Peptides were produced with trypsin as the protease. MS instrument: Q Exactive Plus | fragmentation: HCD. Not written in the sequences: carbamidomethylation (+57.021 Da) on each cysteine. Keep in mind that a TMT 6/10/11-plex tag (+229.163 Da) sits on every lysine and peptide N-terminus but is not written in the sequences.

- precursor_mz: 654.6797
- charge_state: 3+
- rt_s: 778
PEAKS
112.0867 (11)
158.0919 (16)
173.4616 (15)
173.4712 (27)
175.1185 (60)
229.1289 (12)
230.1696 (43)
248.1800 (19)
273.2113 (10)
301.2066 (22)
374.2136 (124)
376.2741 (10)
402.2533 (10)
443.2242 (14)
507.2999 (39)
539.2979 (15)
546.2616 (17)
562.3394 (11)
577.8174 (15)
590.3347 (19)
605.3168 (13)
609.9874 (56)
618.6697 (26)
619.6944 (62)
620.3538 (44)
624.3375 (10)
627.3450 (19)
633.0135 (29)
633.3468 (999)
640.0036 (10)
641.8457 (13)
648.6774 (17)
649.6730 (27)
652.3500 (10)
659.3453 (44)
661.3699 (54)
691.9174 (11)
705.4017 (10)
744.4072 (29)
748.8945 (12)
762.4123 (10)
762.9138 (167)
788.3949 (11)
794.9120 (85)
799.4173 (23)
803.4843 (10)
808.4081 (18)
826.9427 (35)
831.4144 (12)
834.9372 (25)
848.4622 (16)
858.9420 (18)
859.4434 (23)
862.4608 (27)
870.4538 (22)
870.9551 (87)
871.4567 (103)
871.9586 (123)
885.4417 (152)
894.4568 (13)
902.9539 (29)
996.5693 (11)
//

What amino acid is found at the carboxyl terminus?
Arginine, i.e. R.

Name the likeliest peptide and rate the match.
ATTSAM[Oxidation]LRPELGDQAR (0.99)

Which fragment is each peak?
112.0867 = imm. R-NH3, 158.0919 = y1-NH3, 175.1185 = y1, 229.1289 = y2-NH3, 230.1696 = cleaved tag, 273.2113 = a1, 301.2066 = b1, 374.2136 = y3, 402.2533 = b2, 443.2242 = y8^2+, 539.2979 = b8^2+, 546.2616 = y5, 562.3394 = a4, 577.8174 = y10^2+, 590.3347 = b4, 633.3468 = p-CH4SO^3+, 648.6774 = p-H2O^3+, 652.3500 = b10^2+, 659.3453 = y6, 661.3699 = b5, 744.4072 = b6-CH4SO, 788.3949 = y7, 794.9120 = b13^2+, 799.4173 = y15-CH4SO^2+, 808.4081 = b6, 831.4144 = y15^2+, 858.9420 = b14^2+, 859.4434 = b14^2+ isotope, 885.4417 = y8, 894.4568 = b15^2+

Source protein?
Homoaconitase, mitochondrial (CTHT_0069590, G0SHD0, Chaetomium thermophilum), residues 323 to 338.

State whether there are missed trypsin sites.
Missed cleavages: none.

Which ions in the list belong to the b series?
b1, b2, b4, b5, b6, b8, b10, b13, b14 and b15.